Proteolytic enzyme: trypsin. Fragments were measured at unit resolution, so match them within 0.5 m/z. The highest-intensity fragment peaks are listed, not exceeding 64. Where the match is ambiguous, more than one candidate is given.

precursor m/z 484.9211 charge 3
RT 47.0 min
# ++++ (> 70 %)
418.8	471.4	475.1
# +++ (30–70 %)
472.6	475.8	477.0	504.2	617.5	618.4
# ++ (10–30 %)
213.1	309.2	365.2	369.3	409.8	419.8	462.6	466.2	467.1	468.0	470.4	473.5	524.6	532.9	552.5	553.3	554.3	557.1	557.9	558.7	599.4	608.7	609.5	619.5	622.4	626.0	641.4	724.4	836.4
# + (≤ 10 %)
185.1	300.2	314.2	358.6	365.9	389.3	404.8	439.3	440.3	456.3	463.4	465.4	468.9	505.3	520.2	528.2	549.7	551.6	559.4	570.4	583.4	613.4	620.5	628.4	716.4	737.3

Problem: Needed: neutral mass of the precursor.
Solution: A neutral mass of 1451.741 Da follows from (m/z − 1.00728) × 3.

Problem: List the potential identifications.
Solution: SRQDSYVLDTLR
How sure: almost certain, 99%
Next best: none

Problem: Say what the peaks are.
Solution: 309.2 (y_5 2+) | 358.6 (y_6 2+) | 369.3 (b_6 2+) | 389.3 (y_3) | 409.8 (b_7-H2O 2+) | 418.8 (b_7 2+) | 440.3 (y_7 2+) | 475.1 (b_8 2+ or y_8-H2O 2+) | 504.2 (y_4) | 505.3 (y_4 13C) | 583.4 (b_10 2+) | 599.4 (y_5-H2O) | 617.5 (y_5) | 716.4 (y_6) | 737.3 (b_6) | 836.4 (b_7)

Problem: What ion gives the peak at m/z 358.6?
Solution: The signal at m/z 358.6 corresponds to y_6 2+, namely the last 6 residues (VLDTLR), charge 2+.